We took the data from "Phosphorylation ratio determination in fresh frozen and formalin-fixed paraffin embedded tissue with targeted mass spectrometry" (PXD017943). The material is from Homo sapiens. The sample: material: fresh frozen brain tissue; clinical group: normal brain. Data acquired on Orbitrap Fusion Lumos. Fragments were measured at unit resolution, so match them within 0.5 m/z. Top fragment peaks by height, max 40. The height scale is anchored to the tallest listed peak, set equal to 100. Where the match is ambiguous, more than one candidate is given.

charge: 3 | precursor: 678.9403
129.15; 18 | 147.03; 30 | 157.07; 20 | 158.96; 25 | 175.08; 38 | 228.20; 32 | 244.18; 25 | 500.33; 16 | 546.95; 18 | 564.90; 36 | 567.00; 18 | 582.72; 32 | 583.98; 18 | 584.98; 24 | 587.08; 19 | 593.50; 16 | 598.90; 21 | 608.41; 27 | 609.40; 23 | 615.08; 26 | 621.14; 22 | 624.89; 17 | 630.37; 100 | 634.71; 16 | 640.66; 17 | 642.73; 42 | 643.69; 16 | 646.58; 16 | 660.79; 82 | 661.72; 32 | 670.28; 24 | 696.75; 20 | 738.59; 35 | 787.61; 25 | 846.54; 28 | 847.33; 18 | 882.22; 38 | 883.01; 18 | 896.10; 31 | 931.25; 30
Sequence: none found
Observed mass: 2033.799 Da